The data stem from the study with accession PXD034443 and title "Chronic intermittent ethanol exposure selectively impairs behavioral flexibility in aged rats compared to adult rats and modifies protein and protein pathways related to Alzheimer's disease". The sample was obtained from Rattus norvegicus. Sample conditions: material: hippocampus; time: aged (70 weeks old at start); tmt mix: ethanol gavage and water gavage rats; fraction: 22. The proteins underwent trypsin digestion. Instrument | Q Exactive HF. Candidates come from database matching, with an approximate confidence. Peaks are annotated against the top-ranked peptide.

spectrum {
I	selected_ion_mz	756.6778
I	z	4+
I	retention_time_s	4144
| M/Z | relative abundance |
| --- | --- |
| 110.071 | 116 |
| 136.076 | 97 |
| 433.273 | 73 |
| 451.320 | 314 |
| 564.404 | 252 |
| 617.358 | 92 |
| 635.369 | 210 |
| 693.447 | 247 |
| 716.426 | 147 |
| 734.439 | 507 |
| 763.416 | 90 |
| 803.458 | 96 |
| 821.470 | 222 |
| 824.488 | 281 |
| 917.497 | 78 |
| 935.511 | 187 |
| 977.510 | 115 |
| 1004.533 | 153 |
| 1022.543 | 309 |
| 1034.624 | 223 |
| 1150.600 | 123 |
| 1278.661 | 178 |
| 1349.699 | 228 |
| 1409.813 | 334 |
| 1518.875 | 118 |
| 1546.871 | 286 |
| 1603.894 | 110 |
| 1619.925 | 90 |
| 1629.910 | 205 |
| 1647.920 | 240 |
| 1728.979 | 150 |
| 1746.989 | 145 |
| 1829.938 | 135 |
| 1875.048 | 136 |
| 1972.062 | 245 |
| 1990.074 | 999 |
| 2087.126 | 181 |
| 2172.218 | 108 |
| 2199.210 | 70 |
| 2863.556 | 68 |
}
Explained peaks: 1990.074 = b12; 1409.813 = b7; 451.320 = y1; 1546.871 = b8; 824.488 = y4; 564.404 = y2; 693.447 = y3; 1972.062 = b12-H2O; 1647.920 = b9; 1034.624 = y6; 1629.910 = b9-H2O; 2087.126 = b13; 1728.979 = b10-H2O; 1746.989 = b10; 1875.048 = b11; 1518.875 = a8; 110.071 = immonium H; 977.510 = b6; 1619.925 = a9; 763.416 = b4
Peptide matches:
#1 (tmtpro)-VTEEVDK(tmtpro)HTVQDPLMELK(tmtpro), 99%
Modifications: a TMTpro tag on the N-terminus, a TMTpro tag on K7 and a TMTpro tag on K18
Formula: C115[13C]21H226N26[15N]6O41S
Mass error: -0.3 ppm
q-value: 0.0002